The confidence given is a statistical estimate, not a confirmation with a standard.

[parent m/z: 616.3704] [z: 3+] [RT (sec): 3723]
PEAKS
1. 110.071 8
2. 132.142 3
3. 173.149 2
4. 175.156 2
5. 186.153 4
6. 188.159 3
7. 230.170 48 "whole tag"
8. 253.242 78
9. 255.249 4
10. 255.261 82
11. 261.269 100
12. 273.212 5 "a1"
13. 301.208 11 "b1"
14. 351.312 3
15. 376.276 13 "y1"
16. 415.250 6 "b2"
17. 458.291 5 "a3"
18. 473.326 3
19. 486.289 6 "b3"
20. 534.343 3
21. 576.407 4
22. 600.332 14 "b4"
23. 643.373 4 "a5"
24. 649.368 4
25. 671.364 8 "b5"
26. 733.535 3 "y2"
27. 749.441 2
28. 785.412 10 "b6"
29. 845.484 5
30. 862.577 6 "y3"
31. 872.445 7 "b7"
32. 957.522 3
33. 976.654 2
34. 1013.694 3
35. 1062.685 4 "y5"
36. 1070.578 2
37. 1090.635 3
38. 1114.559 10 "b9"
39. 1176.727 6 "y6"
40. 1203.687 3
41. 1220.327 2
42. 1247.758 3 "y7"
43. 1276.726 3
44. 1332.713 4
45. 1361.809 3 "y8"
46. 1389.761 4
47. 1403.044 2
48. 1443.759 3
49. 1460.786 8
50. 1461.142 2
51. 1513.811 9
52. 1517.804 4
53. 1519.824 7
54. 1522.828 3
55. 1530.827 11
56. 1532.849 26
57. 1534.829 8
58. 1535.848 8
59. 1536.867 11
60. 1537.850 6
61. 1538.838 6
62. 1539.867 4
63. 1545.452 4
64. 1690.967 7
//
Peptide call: (tmt)-ANANANSLEK(tmt)K(tmt)
ID confidence: high, 99%
Precursor mass error: +0.7 ppm
Explained intensity: 27%
Backbone bonds with an ion: 10 of 10
Precursor neutral mass: 1846.089 Da

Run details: The sample was taken from Mytilus galloprovincialis. Experimental condition: run type: fraction series; material: gills; mixed conditions: control, solvent control (acetone) and TDCPP 10 µg/L at 7 and 28 days; extract: high pH reversed-phase peptide fraction; fraction: fraction 5. Digestion protease: trypsin. The instrument was LTQ Orbitrap Elite.